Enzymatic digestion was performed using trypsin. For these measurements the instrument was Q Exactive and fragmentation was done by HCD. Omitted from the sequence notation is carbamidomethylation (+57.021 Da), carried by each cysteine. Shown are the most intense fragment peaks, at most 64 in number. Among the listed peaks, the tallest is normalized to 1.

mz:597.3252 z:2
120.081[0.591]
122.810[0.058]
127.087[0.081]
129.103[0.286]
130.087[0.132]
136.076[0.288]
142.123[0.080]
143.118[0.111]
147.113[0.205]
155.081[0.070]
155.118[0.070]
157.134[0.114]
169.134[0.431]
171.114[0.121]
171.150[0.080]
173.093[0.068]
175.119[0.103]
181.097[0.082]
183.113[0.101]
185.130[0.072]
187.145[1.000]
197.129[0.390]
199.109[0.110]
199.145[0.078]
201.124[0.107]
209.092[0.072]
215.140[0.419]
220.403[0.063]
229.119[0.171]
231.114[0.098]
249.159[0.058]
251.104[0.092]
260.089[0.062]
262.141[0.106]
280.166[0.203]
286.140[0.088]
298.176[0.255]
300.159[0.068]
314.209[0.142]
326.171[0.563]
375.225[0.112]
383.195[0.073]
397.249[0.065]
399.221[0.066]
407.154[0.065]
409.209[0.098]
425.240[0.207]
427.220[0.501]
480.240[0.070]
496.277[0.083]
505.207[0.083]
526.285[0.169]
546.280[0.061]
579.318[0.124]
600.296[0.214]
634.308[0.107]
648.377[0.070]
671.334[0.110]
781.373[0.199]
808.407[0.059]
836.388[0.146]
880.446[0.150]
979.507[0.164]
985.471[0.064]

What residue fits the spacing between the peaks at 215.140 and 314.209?
Gap of 99.069 observed, consistent with residue mass 99.068 for valine (V).

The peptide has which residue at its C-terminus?
Lysine, written K.

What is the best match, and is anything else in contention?
TIVVFSGDLDK (confident, 99%)

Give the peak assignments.
120.081 (immonium F) | 129.103 (y1-18) | 130.087 (y1-17) | 147.113 (y1) | 187.145 (a2) | 197.129 (b2-18) | 215.140 (b2) | 260.089 (internal SGD) | 262.141 (y2) | 286.140 (internal GDL) | 314.209 (b3) | 375.225 (y3) | 634.308 (y6) | 781.373 (y7) | 880.446 (y8) | 979.507 (y9)

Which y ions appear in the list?
y1, y2, y3, y6, y7, y8 and y9.

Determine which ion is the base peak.
The signal at m/z 187.145 is annotated a2: the first 2 residues (TI), charge 1+, minus CO.

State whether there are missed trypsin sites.
No site was missed.

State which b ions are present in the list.
b2 and b3.